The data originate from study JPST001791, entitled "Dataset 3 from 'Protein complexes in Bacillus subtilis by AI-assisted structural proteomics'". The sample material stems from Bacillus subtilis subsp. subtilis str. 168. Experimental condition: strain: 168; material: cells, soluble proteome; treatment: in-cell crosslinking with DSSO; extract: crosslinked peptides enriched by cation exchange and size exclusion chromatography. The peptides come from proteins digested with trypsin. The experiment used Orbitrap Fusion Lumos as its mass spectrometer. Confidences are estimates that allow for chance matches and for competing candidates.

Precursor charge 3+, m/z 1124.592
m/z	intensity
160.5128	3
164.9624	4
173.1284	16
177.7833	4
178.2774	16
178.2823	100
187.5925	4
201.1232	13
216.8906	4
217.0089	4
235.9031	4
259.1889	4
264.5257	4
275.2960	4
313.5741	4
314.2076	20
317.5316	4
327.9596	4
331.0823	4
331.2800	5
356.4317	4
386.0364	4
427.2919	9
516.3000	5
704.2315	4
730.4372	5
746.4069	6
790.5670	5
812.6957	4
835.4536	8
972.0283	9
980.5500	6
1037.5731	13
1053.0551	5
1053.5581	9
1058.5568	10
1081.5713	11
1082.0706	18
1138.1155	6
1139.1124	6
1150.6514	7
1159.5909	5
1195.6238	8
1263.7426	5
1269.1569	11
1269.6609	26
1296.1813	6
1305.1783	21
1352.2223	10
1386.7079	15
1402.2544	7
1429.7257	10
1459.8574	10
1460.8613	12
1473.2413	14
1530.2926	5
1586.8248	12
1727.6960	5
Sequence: TVLLSSYAFDLGYTSM[Oxidation]FPVLLGGGELHIVQK
Match confidence: 90%
Modifications: oxidation on M16
Monoisotopic mass: 3370.7523 Da
Matched intensity: 44%
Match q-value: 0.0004
Protein: Surfactin synthase subunit 2 (srfAB, Q04747)
Residues: 1681-1711
Protein's organism: Bacillus subtilis
Peaks accounted for:
160.5128	3	?
164.9624	4	?
173.1284	16	a2
177.7833	4	?
178.2774	16	?
178.2823	100	?
187.5925	4	?
201.1232	13	b2
216.8906	4	?
217.0089	4	?
235.9031	4	?
259.1889	4	?
264.5257	4	?
275.2960	4	?
313.5741	4	?
314.2076	20	b3
317.5316	4	?
327.9596	4	?
331.0823	4	?
331.2800	5	?
356.4317	4	?
386.0364	4	?
427.2919	9	b4
516.3000	5	?
704.2315	4	?
730.4372	5	y14++
746.4069	6	b7-H2O
790.5670	5	?
812.6957	4	?
835.4536	8	b8
972.0283	9	?
980.5500	6	y9
1037.5731	13	y10
1053.0551	5	y19++
1053.5581	9	y19++ M+1
1058.5568	10	?
1081.5713	11	y20++
1082.0706	18	y20++ M+1
1138.1155	6	y21++
1139.1124	6	?
1150.6514	7	y11
1159.5909	5	?
1195.6238	8	y22++
1263.7426	5	y12
1269.1569	11	y23++
1269.6609	26	y23++ M+1
1296.1813	6	?
1305.1783	21	?
1352.2223	10	?
1386.7079	15	?
1402.2544	7	?
1429.7257	10	y26++
1459.8574	10	y14
1460.8613	12	y14 M+1
1473.2413	14	y27++
1530.2926	5	?
1586.8248	12	?
1727.6960	5	?